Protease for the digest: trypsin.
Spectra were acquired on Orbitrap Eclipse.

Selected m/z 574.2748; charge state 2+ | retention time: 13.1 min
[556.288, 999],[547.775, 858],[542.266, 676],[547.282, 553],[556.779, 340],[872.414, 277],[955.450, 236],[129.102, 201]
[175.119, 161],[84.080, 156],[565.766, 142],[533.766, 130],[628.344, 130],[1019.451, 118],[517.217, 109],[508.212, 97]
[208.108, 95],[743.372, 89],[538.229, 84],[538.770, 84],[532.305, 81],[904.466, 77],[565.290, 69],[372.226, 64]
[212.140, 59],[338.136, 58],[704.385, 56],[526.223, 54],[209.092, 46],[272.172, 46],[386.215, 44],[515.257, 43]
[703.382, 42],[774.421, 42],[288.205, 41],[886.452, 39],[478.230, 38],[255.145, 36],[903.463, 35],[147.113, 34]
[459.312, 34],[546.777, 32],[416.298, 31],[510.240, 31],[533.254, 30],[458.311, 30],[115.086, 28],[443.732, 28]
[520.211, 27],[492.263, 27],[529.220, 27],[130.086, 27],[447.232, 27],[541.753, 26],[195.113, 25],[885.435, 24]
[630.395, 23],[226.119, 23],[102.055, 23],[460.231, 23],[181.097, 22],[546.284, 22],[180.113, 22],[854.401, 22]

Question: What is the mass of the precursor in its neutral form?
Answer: The neutral mass is 1146.535 Da, from (m/z − 1.00728) × 2.

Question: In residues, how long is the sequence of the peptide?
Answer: It contains 9 residues.

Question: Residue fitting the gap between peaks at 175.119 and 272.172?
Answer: Peak-to-peak difference 97.053; matches proline (P), residue mass 97.053.

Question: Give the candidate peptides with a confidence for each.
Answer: KM[Oxidation]EDLENPR (prob. 99%)

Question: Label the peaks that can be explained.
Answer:
84.080,imm. K-NH3
102.055,imm. E
175.119,y1
212.140,b2-CH4SO
255.145,y2-NH3
272.172,y2
386.215,y3
515.257,y4
520.211,b4
565.766,prec-NH3++
628.344,y5
743.372,y6
854.401,y7-H2O
872.414,y7
955.450,y8-CH4SO
1019.451,y8